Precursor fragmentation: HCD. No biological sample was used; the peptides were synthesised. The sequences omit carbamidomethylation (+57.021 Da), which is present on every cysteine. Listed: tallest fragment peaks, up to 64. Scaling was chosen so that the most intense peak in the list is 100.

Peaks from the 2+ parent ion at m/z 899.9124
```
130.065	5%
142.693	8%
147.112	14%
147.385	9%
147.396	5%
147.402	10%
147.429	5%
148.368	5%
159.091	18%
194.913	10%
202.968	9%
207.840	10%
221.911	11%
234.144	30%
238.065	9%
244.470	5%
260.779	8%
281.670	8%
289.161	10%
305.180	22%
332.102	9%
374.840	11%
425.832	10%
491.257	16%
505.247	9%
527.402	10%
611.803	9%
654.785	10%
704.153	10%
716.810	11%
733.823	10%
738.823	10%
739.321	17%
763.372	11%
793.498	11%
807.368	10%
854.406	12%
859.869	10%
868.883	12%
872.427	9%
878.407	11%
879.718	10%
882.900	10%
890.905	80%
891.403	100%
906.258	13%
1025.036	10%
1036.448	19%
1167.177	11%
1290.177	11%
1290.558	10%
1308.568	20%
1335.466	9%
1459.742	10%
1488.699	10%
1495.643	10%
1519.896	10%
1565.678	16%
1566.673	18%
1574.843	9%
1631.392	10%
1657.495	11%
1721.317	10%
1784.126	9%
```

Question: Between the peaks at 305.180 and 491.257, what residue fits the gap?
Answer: Peak-to-peak difference 186.077; matches tryptophan (W), residue mass 186.079.

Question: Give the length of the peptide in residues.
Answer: 15 residues in total.

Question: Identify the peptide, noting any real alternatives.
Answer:
  NAYRECLENGTWASK [very high, 99%]

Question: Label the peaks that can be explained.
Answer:
891.403  parent-NH3++
890.905  parent-H2O++
234.144  y2+
305.180  y3+
1308.568  b11+
1036.448  b8+
159.091  imm. W
1566.673  b13+ isotope
739.321  b12-H2O++ isotope
491.257  y4+
1565.678  b13+
147.112  y1+
763.372  y7+
654.785  b11++
1290.558  b11-H2O+
738.823  b12-H2O++
807.368  y13++
505.247  b4+

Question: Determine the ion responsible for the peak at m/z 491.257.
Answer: The ion y4+ gives the peak at m/z 491.257; it corresponds to the last 4 residues (WASK), charge 1+.